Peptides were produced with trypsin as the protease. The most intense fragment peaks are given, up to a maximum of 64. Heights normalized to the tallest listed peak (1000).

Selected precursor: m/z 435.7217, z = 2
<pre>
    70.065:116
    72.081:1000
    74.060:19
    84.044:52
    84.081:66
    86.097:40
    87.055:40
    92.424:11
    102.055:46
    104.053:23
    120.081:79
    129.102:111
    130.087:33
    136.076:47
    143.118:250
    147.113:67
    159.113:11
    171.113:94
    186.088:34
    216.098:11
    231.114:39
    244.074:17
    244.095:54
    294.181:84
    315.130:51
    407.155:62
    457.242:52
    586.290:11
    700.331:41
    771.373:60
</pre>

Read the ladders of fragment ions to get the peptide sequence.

The precursor at m/z 435.7217, charge 2+, has a neutral mass of 869.429 Da.

The y series goes from the C-terminus, and its starting value is water plus a proton (19.018):
y1 147.113: +128.095 = K
y2 294.181: +147.068 = F
y3 457.242: +163.061 = Y
y4 586.290: +129.048 = E
y5 700.331: +114.041 = N
y6 771.373: +71.042 = A
Spacing between the final y ion and MH+: 99.06 = V

VANEYFK matches; calculated mass 869.428 Da.

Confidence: 99%
Fragment annotation:
mz,ion
147.113,y1
294.181,y2
457.242,y3
586.290,y4
700.331,y5
771.373,y6
171.113,b2
129.102,y1-18
130.087,y1-17
143.118,a2
186.088,int AN
216.098,int NE-28
244.095,int NE
315.130,int ANE
407.155,int NEY
72.081,Imm-V
84.044,Imm-E-18
84.081,Imm-K-17
87.055,Imm-N
102.055,Imm-E
120.081,Imm-F
136.076,Imm-Y